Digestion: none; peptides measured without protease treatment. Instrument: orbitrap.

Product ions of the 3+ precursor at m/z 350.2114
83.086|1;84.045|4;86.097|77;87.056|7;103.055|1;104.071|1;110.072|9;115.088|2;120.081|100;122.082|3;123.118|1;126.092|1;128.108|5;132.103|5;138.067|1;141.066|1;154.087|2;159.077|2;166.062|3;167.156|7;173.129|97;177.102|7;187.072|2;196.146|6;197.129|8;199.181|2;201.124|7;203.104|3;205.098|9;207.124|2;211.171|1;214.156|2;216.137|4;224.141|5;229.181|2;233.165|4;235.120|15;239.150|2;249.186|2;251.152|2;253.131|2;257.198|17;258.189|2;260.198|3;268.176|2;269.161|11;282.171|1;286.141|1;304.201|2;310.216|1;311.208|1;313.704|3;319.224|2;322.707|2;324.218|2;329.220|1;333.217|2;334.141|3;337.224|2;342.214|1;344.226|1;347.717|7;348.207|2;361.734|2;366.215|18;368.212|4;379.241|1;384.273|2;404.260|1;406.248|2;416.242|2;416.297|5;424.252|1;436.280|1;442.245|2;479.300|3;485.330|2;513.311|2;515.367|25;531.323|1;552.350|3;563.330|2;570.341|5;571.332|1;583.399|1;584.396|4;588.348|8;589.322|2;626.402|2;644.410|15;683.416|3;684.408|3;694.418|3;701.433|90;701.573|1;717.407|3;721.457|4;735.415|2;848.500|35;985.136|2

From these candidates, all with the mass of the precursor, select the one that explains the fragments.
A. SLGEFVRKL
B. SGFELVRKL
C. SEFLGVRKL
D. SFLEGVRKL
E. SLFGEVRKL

E; SLFGEVRKL. b and y ions matched in the spectrum: 7 for A, 5 for B, 5 for C, 6 for D and 10 for E.

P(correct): 99%
Annotation:
84.045: imm(E-H2O)
86.097: imm(L/I)
120.081: imm(F)
132.103: y1
159.077: int(GE-CO)
173.129: a2
177.102: int(FG-CO)
187.072: int(GE)
201.124: b2
205.098: int(FG)
258.189: y4²⁺
260.198: y2
286.141: int(GEV)
313.704: y5-H2O²⁺
322.707: y5²⁺
334.141: int(FGE)
342.214: y6-H2O²⁺
384.273: int(VRK)
416.242: y7-NH3²⁺
416.297: y3
442.245: int(GEVR)
515.367: y4
626.402: y5-H2O
644.410: y5
683.416: y6-H2O
684.408: y6-NH3
701.433: y6
848.500: y7